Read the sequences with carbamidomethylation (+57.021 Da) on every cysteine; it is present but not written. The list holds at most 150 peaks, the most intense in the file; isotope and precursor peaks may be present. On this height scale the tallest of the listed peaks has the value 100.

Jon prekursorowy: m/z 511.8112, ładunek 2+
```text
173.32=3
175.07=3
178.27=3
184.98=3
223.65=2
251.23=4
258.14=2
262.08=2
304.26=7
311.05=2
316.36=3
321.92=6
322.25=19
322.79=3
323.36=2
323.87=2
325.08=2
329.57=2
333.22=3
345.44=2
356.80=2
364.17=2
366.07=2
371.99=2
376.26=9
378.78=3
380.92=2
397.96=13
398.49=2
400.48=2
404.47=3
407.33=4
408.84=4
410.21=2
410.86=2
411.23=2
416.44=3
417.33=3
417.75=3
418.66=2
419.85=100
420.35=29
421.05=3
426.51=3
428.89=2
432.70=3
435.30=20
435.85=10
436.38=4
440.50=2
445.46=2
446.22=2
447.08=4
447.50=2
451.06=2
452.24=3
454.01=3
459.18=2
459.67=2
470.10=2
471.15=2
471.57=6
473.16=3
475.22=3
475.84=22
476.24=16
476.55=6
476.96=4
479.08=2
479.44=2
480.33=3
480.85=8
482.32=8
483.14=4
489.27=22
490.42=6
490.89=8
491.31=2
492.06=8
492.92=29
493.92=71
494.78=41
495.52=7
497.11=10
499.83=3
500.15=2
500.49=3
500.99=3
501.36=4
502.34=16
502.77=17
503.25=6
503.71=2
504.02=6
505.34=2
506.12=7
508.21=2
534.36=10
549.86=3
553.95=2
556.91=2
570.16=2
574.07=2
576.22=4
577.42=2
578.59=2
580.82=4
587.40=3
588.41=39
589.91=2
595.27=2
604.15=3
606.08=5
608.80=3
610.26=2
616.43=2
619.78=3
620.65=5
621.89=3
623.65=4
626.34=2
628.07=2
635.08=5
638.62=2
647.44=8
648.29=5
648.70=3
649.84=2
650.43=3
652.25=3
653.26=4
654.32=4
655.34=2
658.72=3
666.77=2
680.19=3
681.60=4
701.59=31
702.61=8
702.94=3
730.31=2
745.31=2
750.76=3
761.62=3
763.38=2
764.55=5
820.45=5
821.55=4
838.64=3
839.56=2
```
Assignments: 175.07 is y1 +R; 376.26 is y3 +NS; 489.27 is y4 +L; 588.41 is y5 +V; 701.59 is y6 +I; 419.85 is y7++ +H; 476.24 is y8++ +L; 322.25 is b3 +ALH; 435.30 is b4 +I; 534.36 is b5 +V; 647.44 is b6 +L; 304.26 is b3-H2O; 502.77 is p-H2O++; 490.42 is y4 isotope; 702.61 is y6 isotope
Peptide candidates: {"ALHIVLNSR": "almost certain, 99%"}
Modifications: none | Chemical formula: C45H79N15O12 | Calculated monoisotopic mass: 1021.6033 Da | Mass error: +4.5 ppm | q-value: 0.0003 | Observed mass: 1021.608 Da | Order not shown by the fragments: N7-S8

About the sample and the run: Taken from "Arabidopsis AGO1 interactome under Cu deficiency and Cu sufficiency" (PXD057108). Species of origin: Arabidopsis thaliana. Recorded for this sample: strain: Col-0; material: seedlings; time: 12 days growth; extract: Strep-Tactin affinity purification of TST-AGO1 complexes. For digestion, trypsin was used. The mass spectrometer used was Orbitrap Fusion, with CID as the fragmentation method. Fragment tolerance: 0.5 m/z.